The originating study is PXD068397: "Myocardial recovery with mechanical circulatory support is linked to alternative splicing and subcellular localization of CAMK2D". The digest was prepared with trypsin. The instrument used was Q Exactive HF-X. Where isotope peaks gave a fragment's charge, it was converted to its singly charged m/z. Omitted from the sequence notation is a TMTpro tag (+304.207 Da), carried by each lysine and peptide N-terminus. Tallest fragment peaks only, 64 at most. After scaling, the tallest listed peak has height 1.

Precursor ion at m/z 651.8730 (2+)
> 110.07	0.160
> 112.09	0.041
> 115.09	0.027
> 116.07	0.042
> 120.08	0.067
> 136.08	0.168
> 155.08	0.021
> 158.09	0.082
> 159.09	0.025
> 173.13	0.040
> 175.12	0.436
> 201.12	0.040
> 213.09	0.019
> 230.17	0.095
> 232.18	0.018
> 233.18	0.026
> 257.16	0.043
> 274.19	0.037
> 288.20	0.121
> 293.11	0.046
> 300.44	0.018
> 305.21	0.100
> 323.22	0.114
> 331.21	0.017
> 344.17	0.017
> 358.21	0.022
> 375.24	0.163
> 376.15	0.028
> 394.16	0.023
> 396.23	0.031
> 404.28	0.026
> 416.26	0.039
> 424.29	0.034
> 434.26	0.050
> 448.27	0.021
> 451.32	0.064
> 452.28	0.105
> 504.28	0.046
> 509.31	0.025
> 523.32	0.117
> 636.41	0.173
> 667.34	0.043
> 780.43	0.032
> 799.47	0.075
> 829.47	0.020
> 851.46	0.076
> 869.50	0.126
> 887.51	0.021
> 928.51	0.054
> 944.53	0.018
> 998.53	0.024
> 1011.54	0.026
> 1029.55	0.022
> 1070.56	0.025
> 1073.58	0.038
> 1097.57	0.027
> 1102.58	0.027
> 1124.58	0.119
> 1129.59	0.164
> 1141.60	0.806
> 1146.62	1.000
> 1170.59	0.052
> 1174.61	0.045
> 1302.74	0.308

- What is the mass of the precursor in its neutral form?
  It comes to 1301.731 Da, via (m/z − 1.00728) × 2.

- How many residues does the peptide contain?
  Length: 8 residues.

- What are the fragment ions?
  - y1 +R, 175.12
- y2 +V, 274.19
- y3 +T, 375.24
- y4 +E, 504.28
- y5 +Y, 667.34
- y6 +I, 780.43
- y7 +A, 851.46
- b1 +F, 452.28
- b2 +A, 523.32
- b3 +I, 636.41
- b4 +Y, 799.47
- b5 +E, 928.51
- b6 +T, 1029.55
- y1-17, 158.09
- y2-17, 257.16
- y3-17, 358.21
- b6-18, 1011.54
- a1, 424.29
- parent, 1302.74
- internal-YET-18, 376.15
- internal-YET, 394.16
- immonium R-17, 112.09
- immonium F, 120.08
- immonium Y, 136.08
- whole tag, 305.21

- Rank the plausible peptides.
  FAIYETVR
How sure: 99%

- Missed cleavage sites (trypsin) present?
  None.

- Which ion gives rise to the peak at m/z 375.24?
  The peak at m/z 375.24 is y3: the last 3 residues (TVR), charge 1+.

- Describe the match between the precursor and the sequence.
  The theoretical m/z is 651.8725, which gives an error of +0.8 ppm.

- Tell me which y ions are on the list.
  y1, y2, y3, y4, y5, y6 and y7.